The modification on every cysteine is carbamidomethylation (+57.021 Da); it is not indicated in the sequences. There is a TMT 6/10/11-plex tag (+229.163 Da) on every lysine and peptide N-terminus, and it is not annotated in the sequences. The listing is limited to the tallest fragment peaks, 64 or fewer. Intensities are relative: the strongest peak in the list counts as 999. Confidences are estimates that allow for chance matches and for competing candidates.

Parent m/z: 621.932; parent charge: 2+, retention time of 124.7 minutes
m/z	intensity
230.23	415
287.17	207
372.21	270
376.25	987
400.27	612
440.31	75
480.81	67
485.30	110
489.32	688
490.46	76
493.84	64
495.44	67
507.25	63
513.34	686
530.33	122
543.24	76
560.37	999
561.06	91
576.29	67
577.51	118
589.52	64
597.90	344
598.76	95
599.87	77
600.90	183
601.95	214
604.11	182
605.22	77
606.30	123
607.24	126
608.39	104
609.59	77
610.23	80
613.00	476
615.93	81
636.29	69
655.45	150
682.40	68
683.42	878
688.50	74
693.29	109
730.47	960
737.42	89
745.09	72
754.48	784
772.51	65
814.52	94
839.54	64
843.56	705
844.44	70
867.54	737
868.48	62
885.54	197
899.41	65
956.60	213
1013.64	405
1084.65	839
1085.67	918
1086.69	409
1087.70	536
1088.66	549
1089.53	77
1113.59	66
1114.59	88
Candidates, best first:
1. LGLQILK [very low, 30%]
2. GLQLLLK [very low, 30%]
3. GLLQILK [very low, 20%]
4. LGLLQLK [very low, 5%]
Peaks accounted for (first sequence): 376.25 y1, 489.32 y2, 730.47 y4, 843.56 y5, 400.27 b2, 513.34 b3, 754.48 b5, 867.54 b6, 495.44 b3-H2O, 737.42 b5-NH3, 372.21 a2, 485.30 a3, 839.54 a6, 613.00 precursor-H2O^2+, 490.46 y2 isotope, 844.44 y5 isotope, 868.48 b6 isotope

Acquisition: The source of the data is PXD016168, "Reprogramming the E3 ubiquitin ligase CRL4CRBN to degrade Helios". Sample origin: Homo sapiens. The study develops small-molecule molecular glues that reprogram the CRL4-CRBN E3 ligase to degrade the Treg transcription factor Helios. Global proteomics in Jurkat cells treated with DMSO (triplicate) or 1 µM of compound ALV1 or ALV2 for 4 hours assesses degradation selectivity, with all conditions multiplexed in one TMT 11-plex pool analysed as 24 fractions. The sample: run type: fraction series; strain: Jurkat; material: cells; health: T-cell acute lymphoblastic leukemia cell line; time: 4 hours; tmt channels: vehicle (DMSO) x3, ALV1 1 µM, ALV2 1 µM; fraction: 6. Protein cleavage by trypsin. Fragmentation was carried out by CID, with Orbitrap Fusion Lumos as the instrument. Expect fragment mass errors of up to 0.5 m/z.